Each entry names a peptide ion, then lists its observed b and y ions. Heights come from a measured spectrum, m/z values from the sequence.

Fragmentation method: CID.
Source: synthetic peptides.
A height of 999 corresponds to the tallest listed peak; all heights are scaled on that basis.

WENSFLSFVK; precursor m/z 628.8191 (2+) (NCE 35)
246.181 40 y2
297.186 2 y5^2+
316.129 288 b2
393.250 93 y3
414.237 10 y7^2+
430.172 54 b3
471.258 6 y8^2+
480.282 282 y4
517.204 44 b4
593.366 186 y5
664.273 38 b5
740.434 164 y6
777.357 58 b6
827.466 190 y7
864.389 13 b7
941.509 999 y8
1011.457 14 b8
1070.552 106 y9
1110.526 55 b9

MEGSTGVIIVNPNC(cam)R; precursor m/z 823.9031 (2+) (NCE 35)
261.090 5 b2
318.112 30 b3
335.150 18 y2
405.144 11 b4
449.193 13 y3
493.266 6 y8^2+
506.192 12 b5
542.800 17 y9^2+
546.245 507 y4
563.213 12 b6
621.835 4 y11^2+
660.288 999 y5
662.281 172 b7
665.351 13 y12^2+
693.862 46 y13^2+
758.383 95 y14^2+
759.357 457 y6
775.365 180 b8
872.441 560 y7
888.450 185 b9
985.525 526 y8
987.518 416 b10
1084.593 103 y9
1101.561 230 b11
1141.615 108 y10
1198.614 10 b12
1242.662 31 y11
1312.657 10 b13
1329.694 2 y12
1386.716 12 y13
1472.687 15 b14

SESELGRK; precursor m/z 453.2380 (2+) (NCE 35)
147.113 29 y1
217.082 316 b2
237.163 29 y4^2+
301.685 10 y5^2+
303.214 18 y2
304.114 43 b3
345.201 999 y6^2+
360.235 266 y3
380.185 27 b7^2+
409.722 105 y7^2+
433.157 60 b4
473.319 326 y4
546.241 41 b5
602.362 182 y5
603.262 35 b6
689.394 785 y6
759.363 118 b7
818.437 7 y7

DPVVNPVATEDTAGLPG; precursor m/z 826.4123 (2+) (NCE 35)
286.176 6 y3
312.155 9 b3
343.198 19 y4
411.224 28 b4
414.235 16 y5
515.282 26 y6
525.267 49 b5
622.320 31 b6
630.309 13 y7
721.388 85 b7
759.352 78 y8
792.425 114 b8
860.400 47 y9
893.473 60 b9
931.437 52 y10
1022.515 30 b10
1030.505 160 y11
1127.558 45 y12
1137.542 15 b11
1238.590 6 b12
1241.601 32 y13
1309.627 63 b13
1340.669 4 y14
1366.649 134 b14
1439.738 2 y15
1479.733 999 b15
1536.790 5 y16